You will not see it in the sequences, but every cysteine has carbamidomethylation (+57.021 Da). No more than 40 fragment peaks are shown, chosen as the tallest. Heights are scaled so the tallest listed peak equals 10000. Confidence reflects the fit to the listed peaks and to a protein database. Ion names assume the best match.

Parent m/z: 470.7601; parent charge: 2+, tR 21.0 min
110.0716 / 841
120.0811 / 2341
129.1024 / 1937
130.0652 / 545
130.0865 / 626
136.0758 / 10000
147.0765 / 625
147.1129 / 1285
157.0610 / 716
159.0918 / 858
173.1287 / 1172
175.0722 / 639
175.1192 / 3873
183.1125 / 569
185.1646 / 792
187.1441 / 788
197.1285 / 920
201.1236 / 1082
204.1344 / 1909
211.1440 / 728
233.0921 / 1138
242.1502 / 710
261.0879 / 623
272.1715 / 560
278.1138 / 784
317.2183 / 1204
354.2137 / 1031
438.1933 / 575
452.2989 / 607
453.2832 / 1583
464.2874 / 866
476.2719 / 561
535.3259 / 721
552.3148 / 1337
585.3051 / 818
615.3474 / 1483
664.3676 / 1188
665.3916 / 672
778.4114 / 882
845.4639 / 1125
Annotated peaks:
136.0758	immonium Y
147.0765	a2
157.0610	b2-H2O
175.0722	b2
175.1192	y1
552.3148	y4
665.3916	y5
Leading candidate: SSTLTYLR
Conf.: 98%
Molecular formula: C41H69N11O14; Precursor error: +3.3 ppm; Matched intensity: 35%; Cleavages seen: 4 of 7; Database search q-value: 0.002; Residues whose order the peaks leave open: T5-L7
Probable second peptide in the scan: YNEAFLGK, 2+, precursor 471.24. Ions: y1 147.1129, y2 204.1344, b2 278.1138, y3 317.2183, y4 464.2874, y5 535.3259, y6 664.3676, y7 778.4114

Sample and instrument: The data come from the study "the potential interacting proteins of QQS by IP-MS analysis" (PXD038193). Sample source (organism): Arabidopsis thaliana. Experimental condition: material: anthers; time: flower stage 12-15; genotype: QQS overexpression (35S:QQS-GFP); extract: anti-GFP immunoprecipitation. The proteins were cleaved with trypsin. The instrument was LTQ, and the fragmentation method was HCD.